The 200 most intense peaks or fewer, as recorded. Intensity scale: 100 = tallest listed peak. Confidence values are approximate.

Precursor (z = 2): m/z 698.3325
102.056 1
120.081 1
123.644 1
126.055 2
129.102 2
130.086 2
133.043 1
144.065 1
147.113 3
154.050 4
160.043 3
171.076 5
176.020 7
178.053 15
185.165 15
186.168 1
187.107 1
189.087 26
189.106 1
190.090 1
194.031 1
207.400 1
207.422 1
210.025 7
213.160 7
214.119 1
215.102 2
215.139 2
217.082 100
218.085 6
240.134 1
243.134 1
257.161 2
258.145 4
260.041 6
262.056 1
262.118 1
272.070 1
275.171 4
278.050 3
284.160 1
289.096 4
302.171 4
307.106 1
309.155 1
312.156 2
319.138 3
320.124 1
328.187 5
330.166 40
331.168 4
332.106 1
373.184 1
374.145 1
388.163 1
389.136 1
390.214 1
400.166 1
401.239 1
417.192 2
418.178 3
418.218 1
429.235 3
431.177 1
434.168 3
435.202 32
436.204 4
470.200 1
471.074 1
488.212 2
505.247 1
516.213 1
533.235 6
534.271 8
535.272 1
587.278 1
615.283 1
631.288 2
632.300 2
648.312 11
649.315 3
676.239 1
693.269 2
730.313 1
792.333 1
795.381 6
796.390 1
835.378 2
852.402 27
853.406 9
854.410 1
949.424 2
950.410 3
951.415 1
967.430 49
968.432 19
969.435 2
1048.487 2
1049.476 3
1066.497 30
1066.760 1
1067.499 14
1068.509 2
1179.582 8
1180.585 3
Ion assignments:
  147.113 y1 +K
  275.171 y2 +Q
  435.202 y3 +C(+57.02)
  534.271 y4 +V
  648.312 y5 +N
  795.381 y6 +F
  852.402 y7 +G
  967.430 y8 +D
  1066.497 y9 +V
  1179.582 y10 +I
  217.082 b2 +SE
  330.166 b3 +I
  429.235 b4 +V
  129.102 y1-H2O
  130.086 y1-NH3
  257.161 y2-H2O
  258.145 y2-NH3
  417.192 y3-H2O
  418.178 y3-NH3
  631.288 y5-NH3
  835.378 y7-NH3
  949.424 y8-H2O
  950.410 y8-NH3
  1048.487 y9-H2O
  1049.476 y9-NH3
  312.156 b3-H2O
  189.087 a2
  302.171 a3
  401.239 a4
  185.165 int IV-CO
  187.107 int VD-CO
  213.160 int IV
  214.119 int NV
  215.102 int VD
  215.139 int EI-CO
  243.134 int EI
  262.118 int FN
  289.096 int C(+57.02)Q
  319.138 int GFN
  320.124 int DGF
  328.187 int IVD
  388.163 int VC(+57.02)Q
  434.168 int DGFN
  102.056 E immonium
  120.081 F immonium
  133.043 C(cam) immonium
  186.168 int IV-CO 13C
  190.090 a2 13C
  218.085 b2 13C
  331.168 b3 13C
  436.204 y3 13C
  535.272 y4 13C
  649.315 y5 13C
  796.390 y6 13C
  853.406 y7 13C
  854.410 y7 13C2
  951.415 y8-NH3 13C
  968.432 y8 13C
  969.435 y8 13C2
  1067.499 y9 13C
  1068.509 y9 13C2
  1180.585 y10 13C
Peptide candidates:
1. SEIVDGFNVC(+57.02)QK	0.99
Formula: C59H94N16O21S
Precursor mass error: +0.3 ppm
Matched intensity: 85%
Bonds covered: 10 of 11
Protein's organism: Homo sapiens
Measured neutral mass: 1394.650 Da
Specificity: one end was not made by the enzyme
Order not fixed by the main ion series: S1-E2

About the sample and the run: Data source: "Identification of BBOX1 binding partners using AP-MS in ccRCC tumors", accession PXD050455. The sample was prepared from Homo sapiens. The sample: material: cell-derived xenograft tumor; extract: HA-agarose immunoprecipitate, tryptic digest. Protein cleavage by trypsin. Instrument: Q Exactive HF, HCD.